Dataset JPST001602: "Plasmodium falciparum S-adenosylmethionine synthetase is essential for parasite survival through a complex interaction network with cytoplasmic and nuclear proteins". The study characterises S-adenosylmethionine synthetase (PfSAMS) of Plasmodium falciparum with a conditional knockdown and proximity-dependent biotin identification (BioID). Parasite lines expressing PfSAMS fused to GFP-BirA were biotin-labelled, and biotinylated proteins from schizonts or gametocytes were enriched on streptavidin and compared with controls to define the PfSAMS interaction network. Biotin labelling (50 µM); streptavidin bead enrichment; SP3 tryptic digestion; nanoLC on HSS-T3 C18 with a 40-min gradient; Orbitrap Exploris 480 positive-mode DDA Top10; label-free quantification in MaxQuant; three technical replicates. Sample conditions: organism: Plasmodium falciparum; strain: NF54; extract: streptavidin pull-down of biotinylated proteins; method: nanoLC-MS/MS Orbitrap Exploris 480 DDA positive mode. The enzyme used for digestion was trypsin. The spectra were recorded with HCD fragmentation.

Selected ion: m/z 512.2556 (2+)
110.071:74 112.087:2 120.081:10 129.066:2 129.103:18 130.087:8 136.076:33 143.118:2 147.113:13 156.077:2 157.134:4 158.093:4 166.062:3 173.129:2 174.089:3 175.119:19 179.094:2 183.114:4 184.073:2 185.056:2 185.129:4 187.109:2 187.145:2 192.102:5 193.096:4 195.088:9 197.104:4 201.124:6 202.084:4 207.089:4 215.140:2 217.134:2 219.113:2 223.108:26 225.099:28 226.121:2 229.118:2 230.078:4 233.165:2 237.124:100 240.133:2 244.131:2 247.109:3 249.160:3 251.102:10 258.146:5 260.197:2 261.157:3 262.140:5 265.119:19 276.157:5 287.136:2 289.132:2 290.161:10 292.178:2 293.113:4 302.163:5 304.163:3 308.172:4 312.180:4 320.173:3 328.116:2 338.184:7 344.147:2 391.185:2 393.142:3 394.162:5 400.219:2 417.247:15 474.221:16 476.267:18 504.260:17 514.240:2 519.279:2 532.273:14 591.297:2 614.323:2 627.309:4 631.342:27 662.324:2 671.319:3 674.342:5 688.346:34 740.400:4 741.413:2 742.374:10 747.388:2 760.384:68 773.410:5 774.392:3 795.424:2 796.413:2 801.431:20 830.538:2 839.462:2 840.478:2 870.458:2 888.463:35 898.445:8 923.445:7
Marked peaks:
147.113,y1+
262.140,y2+
474.221,y4+
674.342,y6+
773.410,y7+
251.102,b2+
129.103,y1-H2O+
130.087,y1-NH3+
244.131,y2-H2O+
532.273,b5-H2O+
223.108,a2+
136.076,Y immonium
What it could be:
1. SYVSIPDDK - firm, 99%
Chemical formula: C45H70N10O17
Calculated mass: 1022.4920 Da
Matched intensity: 18%
Cleavages seen: 5 of 8
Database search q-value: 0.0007
Observed mass: 1022.497 Da